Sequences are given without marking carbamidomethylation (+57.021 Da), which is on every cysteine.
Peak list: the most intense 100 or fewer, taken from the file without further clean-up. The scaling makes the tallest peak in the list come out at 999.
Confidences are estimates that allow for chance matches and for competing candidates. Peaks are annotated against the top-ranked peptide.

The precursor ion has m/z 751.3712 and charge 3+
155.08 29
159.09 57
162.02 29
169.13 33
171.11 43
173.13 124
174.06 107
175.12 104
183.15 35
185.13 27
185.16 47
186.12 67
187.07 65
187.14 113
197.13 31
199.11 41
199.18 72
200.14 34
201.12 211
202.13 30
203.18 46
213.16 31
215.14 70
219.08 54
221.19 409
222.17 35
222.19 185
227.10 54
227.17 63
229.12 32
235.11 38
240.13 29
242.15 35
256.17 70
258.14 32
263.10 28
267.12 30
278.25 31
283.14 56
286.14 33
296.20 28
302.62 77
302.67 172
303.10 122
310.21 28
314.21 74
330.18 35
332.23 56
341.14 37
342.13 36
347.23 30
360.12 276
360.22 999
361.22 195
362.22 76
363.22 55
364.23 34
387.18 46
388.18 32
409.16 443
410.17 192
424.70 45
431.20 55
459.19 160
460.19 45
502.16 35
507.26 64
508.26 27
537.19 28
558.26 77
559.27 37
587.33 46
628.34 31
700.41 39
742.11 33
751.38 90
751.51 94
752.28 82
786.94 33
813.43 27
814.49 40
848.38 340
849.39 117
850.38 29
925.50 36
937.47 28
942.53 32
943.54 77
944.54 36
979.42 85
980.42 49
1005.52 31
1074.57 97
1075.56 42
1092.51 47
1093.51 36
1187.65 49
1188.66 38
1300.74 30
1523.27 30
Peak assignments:
y7	848.38
b3	360.12
b4	459.19
b2	303.10
y7 isotope	849.39
b1	174.06
y8	979.42
b5	558.26
internal GVV	256.17
y4	507.26
a4	431.20
y8 isotope	980.42
y9	1092.51
b4 isotope	460.19
y7^2+	424.70
b5 isotope	559.27
internal PED	342.13
y9 isotope	1093.51
internal PEDC	502.16
internal EGV	286.14
y3	347.23
y4 isotope	508.26
Proposed sequence: [+42.0106]-MEGVVVGVLSFLMPEDCVTK
Confidence: confident
Other candidates: none in contention
PTMs: acetylation on the N-terminus
Molecular formula: C99H162N22O31S3
Monoisotopic mass: 2251.0939 Da
Precursor error: -0.9 ppm
Explained intensity: 24%
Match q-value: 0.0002
Organism: Echinococcus multilocularis
Neutral mass: 2251.092 Da

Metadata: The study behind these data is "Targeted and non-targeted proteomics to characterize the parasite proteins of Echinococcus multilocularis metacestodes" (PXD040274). The biological source of the sample is Echinococcus multilocularis. Experimental condition: material: metacestode vesicle tissue; method: nanoLC C18, Q Exactive, data-dependent label-free. The proteins had been digested by trypsin. MS2 fragmentation method: HCD.